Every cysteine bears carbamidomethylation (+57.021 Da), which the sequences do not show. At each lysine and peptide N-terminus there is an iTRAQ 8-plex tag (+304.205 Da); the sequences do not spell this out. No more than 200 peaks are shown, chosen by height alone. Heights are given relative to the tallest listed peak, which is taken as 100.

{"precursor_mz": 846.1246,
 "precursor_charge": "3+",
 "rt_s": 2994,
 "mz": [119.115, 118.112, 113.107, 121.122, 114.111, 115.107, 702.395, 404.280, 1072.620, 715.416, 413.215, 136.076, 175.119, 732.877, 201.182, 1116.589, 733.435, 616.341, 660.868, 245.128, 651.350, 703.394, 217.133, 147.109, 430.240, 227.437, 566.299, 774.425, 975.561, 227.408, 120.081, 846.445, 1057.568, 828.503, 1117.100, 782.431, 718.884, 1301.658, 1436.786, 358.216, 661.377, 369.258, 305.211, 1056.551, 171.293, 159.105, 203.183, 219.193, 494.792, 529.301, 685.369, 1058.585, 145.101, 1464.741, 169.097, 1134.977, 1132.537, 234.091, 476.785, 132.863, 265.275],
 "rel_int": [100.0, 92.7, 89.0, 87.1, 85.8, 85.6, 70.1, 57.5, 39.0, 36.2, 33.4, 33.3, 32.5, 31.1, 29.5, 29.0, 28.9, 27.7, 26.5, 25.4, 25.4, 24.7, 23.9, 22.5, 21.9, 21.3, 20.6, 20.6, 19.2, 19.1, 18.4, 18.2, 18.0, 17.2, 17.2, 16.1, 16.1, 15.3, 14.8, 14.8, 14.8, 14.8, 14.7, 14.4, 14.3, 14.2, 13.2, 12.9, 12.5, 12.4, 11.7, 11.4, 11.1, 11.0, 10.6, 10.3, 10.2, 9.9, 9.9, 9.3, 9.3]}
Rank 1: GLCRPENIGYPFLVSVPASR
Conf.: 0.99
Other candidates: none found
Elemental formula: C107[13C]7H182N31[15N]O31S | Intensity explained: 57% | Precursor neutral mass: 2535.352 Da
Peak assignments: 113.107: tag reporter | 114.111: tag reporter | 115.107: tag reporter | 118.112: tag reporter | 119.115: tag reporter | 121.122: tag reporter | 136.076: immonium Y | 175.119: y(1) | 245.128: y(2)-NH3 | 305.211: tag ion | 413.215: y(4)-NH3 | 430.240: y(4) | 529.301: y(5) | 566.299: b(7)++ | 616.341: y(6) | 651.350: b(9)++ | 715.416: y(7) | 732.877: b(10)++ | 774.425: b(4)-NH3 | 828.503: y(8) | 975.561: y(9) | 1072.620: y(10) | 1464.741: b(10)

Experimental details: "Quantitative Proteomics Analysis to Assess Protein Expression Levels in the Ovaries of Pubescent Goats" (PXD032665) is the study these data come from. In terms of species, the sample is from Capra hircus. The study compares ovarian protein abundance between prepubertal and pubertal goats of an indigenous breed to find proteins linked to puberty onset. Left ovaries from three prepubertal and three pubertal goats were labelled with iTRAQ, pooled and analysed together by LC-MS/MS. Conditions of this sample: strain: Anhui white goat; material: ovary; itraq mix: prepubertal and pubertal ovaries. The digest was prepared with trypsin. Measurements were performed with Q Exactive HF as the instrument.